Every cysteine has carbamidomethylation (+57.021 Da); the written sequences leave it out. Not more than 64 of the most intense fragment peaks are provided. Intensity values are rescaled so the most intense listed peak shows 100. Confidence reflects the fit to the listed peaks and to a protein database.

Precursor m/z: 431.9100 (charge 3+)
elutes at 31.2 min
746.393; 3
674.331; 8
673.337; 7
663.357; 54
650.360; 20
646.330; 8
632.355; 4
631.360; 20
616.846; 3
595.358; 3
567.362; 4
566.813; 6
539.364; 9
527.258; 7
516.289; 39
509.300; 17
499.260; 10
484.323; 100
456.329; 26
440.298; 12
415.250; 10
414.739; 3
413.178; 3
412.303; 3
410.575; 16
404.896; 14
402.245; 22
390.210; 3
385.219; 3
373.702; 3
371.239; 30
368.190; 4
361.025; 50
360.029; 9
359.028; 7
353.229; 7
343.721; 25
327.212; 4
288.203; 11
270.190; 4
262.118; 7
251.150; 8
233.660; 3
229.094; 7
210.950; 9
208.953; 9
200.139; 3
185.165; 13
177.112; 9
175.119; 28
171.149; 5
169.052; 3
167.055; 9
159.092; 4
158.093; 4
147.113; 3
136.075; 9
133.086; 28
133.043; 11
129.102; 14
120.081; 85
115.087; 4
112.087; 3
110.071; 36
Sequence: RITLM(+15.99)FNNLR (99%)
Calculated monoisotopic mass: 1292.7023 Da; Precursor mass error: +4.5 ppm; Bonds covered: 8 of 9; Protein: Cubilin (CUBN, O60494); Position in protein: 2489-2498; Measured neutral mass: 1292.708 Da
Identified fragments:
| m/z | ion |
|---|---|
| 484.323 | b4 |
| 120.081 | F immonium |
| 663.357 | y5 |
| 516.289 | y4 |
| 371.239 | b3 |
| 175.119 | y1 |
| 456.329 | a4 |
| 402.245 | y3 |
| 631.360 | b5 |
| 410.575 | parent-CH4SO+++ |
| 288.203 | y2 |
| 499.260 | y4-NH3 |
| 646.330 | y5-NH3 |
| 353.229 | b3-H2O |
| 229.094 | internal NN |
| 262.118 | internal FN |
| 158.093 | y1-NH3 |
| 270.190 | b2 |
| 567.362 | b5-CH4SO |
| 746.393 | y6-CH4SO |
| 112.087 | R-NH3 immonium |
| 385.219 | y3-NH3 |
| 233.660 | b4-H2O++ |

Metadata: The analysed material came from Homo sapiens. Sample conditions: material: urine; clinical group: healthy; extract: protein fraction (ultrafiltration retentate, digested); fraction: fraction 7-9; method: LC-MS/MS, Q Exactive. Fragmented using HCD.